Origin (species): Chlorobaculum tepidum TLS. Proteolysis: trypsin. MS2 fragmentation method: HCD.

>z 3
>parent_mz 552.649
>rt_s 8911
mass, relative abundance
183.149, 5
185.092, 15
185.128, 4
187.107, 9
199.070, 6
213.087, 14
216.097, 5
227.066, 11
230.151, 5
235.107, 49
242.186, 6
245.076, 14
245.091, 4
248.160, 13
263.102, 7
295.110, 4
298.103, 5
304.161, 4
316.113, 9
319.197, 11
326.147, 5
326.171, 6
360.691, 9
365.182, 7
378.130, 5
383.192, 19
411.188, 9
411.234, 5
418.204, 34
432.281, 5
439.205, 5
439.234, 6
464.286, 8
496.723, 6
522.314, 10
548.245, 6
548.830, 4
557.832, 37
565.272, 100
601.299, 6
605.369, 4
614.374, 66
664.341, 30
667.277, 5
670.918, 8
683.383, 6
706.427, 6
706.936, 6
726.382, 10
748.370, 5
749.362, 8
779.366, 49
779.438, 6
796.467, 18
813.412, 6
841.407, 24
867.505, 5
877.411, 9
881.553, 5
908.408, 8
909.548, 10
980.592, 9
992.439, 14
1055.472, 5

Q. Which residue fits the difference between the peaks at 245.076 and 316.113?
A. Peak-to-peak difference 71.037; matches alanine (A), residue mass 71.037.

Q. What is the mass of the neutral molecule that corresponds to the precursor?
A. 1654.925 Da, the result of (m/z minus 1.00728) times 3.

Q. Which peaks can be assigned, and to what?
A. y2 +TK = 248.160; y3 +A = 319.197; y4 +I = 432.281; y10++ = 522.314; y11++ +A = 557.832; y12++ +L = 614.374; y13++ +I = 670.918; y14++ +A = 706.427; b2 +ED = 245.076; b3 +A = 316.113; y2-H2O = 230.151; y11-H2O++ = 548.830; y12-H2O++ = 605.369; b2-H2O = 227.066; b3-H2O = 298.103; b4-H2O = 411.188

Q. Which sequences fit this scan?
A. EDAILAAVRDGIIATK, 99%
Likely also present: DPLKM[Oxidation]FEDVFNER (3+), giving b2 = 213.087; y2 = 304.161; b3 = 326.171; y3 = 418.204; y4 = 565.272; b5 = 601.299; y5 = 664.341; b6 = 748.370; y6 = 779.366; b7 = 877.411; y7 = 908.408; b8 = 992.439; y8 = 1055.472